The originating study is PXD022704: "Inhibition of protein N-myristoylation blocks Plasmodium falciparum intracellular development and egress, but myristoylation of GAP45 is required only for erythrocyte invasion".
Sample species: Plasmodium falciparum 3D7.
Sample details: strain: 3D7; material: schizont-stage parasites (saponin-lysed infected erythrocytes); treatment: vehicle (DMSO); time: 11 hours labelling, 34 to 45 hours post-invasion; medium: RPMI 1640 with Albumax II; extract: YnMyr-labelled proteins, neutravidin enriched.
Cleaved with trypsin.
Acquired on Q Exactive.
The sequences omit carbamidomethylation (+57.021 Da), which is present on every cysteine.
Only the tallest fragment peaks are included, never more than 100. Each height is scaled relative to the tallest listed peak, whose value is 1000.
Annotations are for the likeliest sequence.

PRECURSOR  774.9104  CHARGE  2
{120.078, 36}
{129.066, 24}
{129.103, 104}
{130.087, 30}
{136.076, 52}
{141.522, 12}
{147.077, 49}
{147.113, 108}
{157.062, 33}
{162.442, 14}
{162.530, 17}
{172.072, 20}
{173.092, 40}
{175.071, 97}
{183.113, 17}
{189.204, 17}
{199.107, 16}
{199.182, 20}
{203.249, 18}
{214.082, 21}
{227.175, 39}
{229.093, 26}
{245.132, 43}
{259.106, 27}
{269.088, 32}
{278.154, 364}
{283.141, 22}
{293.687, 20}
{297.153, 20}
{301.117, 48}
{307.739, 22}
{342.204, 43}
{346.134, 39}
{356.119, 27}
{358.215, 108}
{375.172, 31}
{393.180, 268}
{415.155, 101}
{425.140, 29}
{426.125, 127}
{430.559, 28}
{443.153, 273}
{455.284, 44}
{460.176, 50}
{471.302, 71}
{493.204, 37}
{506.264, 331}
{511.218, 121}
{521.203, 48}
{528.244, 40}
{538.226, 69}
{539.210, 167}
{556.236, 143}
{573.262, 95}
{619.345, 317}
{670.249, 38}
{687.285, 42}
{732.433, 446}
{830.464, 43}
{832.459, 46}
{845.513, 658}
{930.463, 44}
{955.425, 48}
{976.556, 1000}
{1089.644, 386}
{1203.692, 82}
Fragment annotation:
- 147.113: y1
- 278.154: y2
- 393.180: y3
- 506.264: y4
- 619.345: y5
- 732.433: y6
- 845.513: y7
- 976.556: y8
- 1089.644: y9
- 1203.692: y10
- 175.071: b2
- 346.134: b4
- 460.176: b5
- 573.262: b6
- 930.463: b9
- 129.103: y1-H2O
- 130.087: y1-NH3
- 375.172: y3-H2O
- 157.062: b2-H2O
- 214.082: b3-H2O
- 443.153: b5-NH3
- 556.236: b6-NH3
- 687.285: b7-NH3
- 147.077: a2
- 172.072: GN internal
- 199.182: LL-CO internal
- 227.175: LL internal
- 229.093: NN internal
- 245.132: LM internal
- 259.106: SGN internal
- 342.204: LLD internal
- 358.215: LML internal
- 455.284: LLLD internal
- 471.302: LMLL internal
Best candidate: SSGNNLMLLLLDMK (0.99)
Mass error: +0.7 ppm
Cleavages seen: 11 of 13
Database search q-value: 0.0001
Residues whose order the peaks leave open: G3-N4